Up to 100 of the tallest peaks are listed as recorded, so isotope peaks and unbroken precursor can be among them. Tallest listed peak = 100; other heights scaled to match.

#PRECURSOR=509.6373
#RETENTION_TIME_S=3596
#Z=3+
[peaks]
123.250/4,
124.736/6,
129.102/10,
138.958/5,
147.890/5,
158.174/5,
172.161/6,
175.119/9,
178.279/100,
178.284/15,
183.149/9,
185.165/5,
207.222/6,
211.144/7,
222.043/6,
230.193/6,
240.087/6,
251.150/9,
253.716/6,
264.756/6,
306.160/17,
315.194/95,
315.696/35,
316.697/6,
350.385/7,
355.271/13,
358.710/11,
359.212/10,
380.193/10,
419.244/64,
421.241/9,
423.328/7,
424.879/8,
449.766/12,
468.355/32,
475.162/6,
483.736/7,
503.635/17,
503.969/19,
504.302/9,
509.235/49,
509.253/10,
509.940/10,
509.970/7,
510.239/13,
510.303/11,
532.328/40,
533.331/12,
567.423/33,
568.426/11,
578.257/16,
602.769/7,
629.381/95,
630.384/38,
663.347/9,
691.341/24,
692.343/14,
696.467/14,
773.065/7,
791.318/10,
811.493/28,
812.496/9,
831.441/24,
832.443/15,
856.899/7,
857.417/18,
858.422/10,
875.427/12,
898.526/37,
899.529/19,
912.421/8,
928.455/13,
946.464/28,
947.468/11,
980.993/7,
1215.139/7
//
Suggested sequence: KLIIVEDSPLLMR (prob. 0.99)
Mods: none
Formula: C69H123N17O19S
Cleavages seen: 10 of 12
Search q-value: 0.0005
Source protein: Chemotaxis protein CheV (cheV, P37599)
Residues: 176-188
Precursor neutral mass: 1525.890 Da
Order not shown by the fragments: K1-I3
Fragment annotation: 175.119 [y1] | 183.149 [int(PL-28)] | 211.144 [int(PL)] | 306.160 [y2] | 315.194 [y5(2+)] | 315.696 [y5(2+)+i] | 355.271 [b3] | 358.710 [y6(2+)] | 419.244 [y3] | 449.766 [b8(2+)] | 468.355 [b4] | 503.635 [precursor-18(3+)] | 503.969 [precursor-18(3+)+i] | 504.302 [precursor-18(3+)+2i] | 532.328 [y4] | 533.331 [y4+i] | 567.423 [b5] | 568.426 [b5+i] | 629.381 [y5] | 630.384 [y5+i] | 696.467 [b6] | 811.493 [b7] | 812.496 [b7+i] | 831.441 [y7] | 832.443 [y7+i] | 898.526 [b8] | 899.529 [b8+i]

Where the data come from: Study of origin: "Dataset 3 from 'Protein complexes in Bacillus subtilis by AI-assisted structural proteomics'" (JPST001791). The material is from Bacillus subtilis subsp. subtilis str. 168. Sample details: strain: 168; material: cells, soluble proteome; treatment: in-cell crosslinking with DSSO; extract: crosslinked peptides enriched by cation exchange and size exclusion chromatography. Peptides were produced with trypsin as the protease. Instrument | Orbitrap Fusion Lumos.